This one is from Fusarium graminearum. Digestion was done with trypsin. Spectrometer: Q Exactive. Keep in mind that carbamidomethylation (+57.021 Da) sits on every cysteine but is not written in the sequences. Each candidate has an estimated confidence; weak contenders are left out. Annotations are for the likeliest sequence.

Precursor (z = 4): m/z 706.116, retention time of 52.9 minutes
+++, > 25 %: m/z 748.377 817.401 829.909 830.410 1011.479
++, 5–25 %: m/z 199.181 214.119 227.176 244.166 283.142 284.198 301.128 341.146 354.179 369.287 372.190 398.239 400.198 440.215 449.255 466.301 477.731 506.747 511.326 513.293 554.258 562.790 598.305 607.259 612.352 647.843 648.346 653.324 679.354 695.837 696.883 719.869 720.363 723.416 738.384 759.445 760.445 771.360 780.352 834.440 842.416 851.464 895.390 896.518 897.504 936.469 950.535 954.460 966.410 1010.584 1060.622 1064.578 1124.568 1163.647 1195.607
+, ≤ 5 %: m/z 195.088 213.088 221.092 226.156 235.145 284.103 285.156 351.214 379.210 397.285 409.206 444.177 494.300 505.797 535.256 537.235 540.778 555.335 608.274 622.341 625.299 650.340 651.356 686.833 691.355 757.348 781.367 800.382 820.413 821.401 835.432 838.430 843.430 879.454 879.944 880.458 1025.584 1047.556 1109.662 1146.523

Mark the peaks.
607.259 → y6
817.401 → y8
409.206 → y8 2+
954.460 → y9
477.731 → y9 2+
1011.479 → y10
1124.568 → y11
562.790 → y11 2+
1195.607 → y12
598.305 → y12 2+
647.843 → y13 2+
691.355 → y14 2+
719.869 → y15 2+
748.377 → y16 2+
829.909 → y17 2+
879.454 → y18 2+
936.469 → y19 2+
227.176 → b2
284.198 → b3
397.285 → b4
511.326 → b5
723.416 → b7
851.464 → b8
950.535 → b9
1064.578 → b10
1163.647 → b11
800.382 → y8-NH3
400.198 → y8-H2O 2+
821.401 → y17-NH3 2+
494.300 → b5-NH3
834.440 → b8-NH3
1047.556 → b10-NH3
199.181 → a2
369.287 → a4
195.088 → internal-GH
213.088 → internal-PD
214.119 → internal-VN
221.092 → internal-YG
285.156 → internal-GLN
341.146 → internal-PDQ
379.210 → internal-AIGH
398.239 → internal-LGLN
440.215 → internal-LNPD
554.258 → internal-PDQVN
653.324 → internal-PDQVNV
648.346 → y13 2+ M+1
830.410 → y17 2+ M+1

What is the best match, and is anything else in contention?
ILGLNPDQVNVYGGSVAIGHPLGCSGAR
Confidence: very high, 99%
Alternatives: n/a